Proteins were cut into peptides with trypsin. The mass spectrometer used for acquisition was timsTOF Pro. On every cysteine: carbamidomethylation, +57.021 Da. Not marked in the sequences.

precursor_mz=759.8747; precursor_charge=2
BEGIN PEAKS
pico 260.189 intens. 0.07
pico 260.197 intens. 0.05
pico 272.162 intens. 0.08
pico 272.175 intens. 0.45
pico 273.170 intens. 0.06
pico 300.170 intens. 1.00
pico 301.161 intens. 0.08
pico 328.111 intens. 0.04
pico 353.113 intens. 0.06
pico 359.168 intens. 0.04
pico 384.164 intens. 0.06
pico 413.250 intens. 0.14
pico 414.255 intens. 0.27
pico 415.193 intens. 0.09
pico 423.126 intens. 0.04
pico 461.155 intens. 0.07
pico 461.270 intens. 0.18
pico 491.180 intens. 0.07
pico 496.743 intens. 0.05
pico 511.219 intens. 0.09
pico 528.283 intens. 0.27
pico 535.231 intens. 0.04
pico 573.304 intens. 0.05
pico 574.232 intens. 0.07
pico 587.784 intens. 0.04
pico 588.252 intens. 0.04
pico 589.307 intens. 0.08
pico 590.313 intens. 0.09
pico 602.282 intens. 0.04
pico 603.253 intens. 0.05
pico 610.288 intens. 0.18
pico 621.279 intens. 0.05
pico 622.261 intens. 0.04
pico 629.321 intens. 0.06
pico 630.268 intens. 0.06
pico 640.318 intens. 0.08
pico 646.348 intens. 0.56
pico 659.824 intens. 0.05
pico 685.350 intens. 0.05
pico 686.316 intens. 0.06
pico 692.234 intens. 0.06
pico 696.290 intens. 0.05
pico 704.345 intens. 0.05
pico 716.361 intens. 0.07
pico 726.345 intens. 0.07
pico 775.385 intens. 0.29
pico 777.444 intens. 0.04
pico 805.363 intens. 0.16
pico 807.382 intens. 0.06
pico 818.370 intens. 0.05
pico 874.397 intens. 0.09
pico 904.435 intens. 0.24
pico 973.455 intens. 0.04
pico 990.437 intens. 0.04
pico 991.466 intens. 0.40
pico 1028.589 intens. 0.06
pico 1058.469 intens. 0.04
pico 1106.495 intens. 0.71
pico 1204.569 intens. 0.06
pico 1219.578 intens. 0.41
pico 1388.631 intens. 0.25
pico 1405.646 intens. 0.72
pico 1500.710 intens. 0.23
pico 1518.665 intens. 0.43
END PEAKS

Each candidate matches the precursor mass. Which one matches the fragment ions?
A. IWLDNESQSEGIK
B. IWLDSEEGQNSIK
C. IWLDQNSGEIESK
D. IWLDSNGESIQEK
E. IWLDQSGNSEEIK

B fits best.

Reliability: almost certain
Identified fragments: 260.197 -> y2+ +IK | 461.270 -> y4+ +NS | 646.348 -> y6+ +GQ | 775.385 -> y7+ +E | 904.435 -> y8+ +E | 991.466 -> y9+ +S | 1106.495 -> y10+ +D | 1219.578 -> y11+ +L | 610.288 -> y11++ | 1405.646 -> y12+ +W | 300.170 -> b2+ +IW | 413.250 -> b3+ +L | 528.283 -> b4+ +D | 1058.469 -> b9+ | 629.321 -> y6-NH3+ | 973.455 -> y9-H2O+ | 1388.631 -> y12-NH3+ | 726.345 -> b6-H2O+ | 272.175 -> a2+ | 415.193 -> int WLD